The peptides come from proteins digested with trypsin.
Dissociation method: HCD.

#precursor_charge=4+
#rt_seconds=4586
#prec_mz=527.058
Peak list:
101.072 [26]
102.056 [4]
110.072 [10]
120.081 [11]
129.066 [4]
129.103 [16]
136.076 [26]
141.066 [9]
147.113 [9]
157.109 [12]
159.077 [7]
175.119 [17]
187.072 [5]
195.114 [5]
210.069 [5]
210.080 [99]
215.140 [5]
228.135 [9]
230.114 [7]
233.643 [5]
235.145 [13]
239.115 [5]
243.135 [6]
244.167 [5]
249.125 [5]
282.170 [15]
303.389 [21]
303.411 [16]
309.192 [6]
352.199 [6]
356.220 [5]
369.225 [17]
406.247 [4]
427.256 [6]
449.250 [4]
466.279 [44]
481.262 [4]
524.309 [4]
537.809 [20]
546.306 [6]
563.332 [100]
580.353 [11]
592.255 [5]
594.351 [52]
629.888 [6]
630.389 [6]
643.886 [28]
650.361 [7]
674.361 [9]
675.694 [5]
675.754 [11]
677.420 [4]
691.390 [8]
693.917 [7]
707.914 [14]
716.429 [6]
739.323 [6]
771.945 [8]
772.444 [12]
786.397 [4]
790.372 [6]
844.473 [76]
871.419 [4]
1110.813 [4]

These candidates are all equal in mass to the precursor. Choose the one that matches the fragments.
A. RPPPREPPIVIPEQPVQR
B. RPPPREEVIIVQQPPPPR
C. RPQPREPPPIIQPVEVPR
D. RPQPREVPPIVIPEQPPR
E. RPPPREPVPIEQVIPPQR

B. b and y ions matched: 2 for A, 13 for B, 2 for C, 3 for D and 2 for E.

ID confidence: 0.99
Marked peaks:
imm. Q	101.072
imm. E	102.056
y1-H2O+	157.109
y1+	175.119
int(PP)	195.114
int(VQ)	228.135
y4++	233.643
y5++	282.170
y3-NH3+	352.199
y3+	369.225
y4-NH3+	449.250
y4+	466.279
b8++	481.262
b9++	537.809
y5-NH3+	546.306
y5+	563.332
b10++	594.351
b11++	643.886
y6-NH3+	674.361
y6+	691.390
b12++	707.914
b13++	771.945
b13++ isotope	772.444